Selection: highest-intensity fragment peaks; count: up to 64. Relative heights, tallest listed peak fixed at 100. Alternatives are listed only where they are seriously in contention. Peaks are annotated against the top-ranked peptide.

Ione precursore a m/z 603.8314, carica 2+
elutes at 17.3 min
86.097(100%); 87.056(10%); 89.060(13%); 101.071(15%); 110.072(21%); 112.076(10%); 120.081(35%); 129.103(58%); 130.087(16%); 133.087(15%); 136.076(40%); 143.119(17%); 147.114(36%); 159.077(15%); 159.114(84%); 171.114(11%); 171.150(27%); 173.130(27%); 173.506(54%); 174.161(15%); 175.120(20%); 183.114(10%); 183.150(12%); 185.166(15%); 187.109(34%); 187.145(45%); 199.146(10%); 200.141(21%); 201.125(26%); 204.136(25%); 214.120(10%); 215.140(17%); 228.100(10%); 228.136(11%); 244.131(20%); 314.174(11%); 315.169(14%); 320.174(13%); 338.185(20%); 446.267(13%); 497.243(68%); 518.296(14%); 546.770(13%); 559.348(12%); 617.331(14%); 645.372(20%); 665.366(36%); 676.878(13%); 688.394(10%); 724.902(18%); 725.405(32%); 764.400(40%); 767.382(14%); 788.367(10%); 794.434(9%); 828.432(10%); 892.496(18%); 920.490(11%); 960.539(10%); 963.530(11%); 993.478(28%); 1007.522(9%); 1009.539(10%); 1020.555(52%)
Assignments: 147.11 [y1 +K] | 518.30 [y5] | 665.37 [y6 +F] | 892.50 [y8 +NL] | 963.53 [y9 +A] | 1020.56 [y10 +G] | 187.11 [b2 +SV] | 244.13 [b3 +G] | 315.17 [b4 +A] | 129.10 [y1-H2O] | 130.09 [y1-NH3] | 159.11 [a2] | 228.14 [internal VGA] | 86.10 [L/I immonium] | 87.06 [N immonium] | 120.08 [F immonium]
Best match: SVGANLFNASVK
Posterior probability: 99%
Formula: C53H87N15O17 | Intensity explained: 38% | Backbone bonds with an ion: 6 of 11 | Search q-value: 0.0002 | Measured neutral mass: 1205.648 Da | Stretches of unproven order: S1-V2, N5-L6, N8-V11

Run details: Sampled organism(s): Saccharomyces cerevisiae. Conditions of this sample: method: nano C18 LC, Orbitrap Fusion DDA, label-free. The digesting enzyme was trypsin. The fragments were produced by HCD.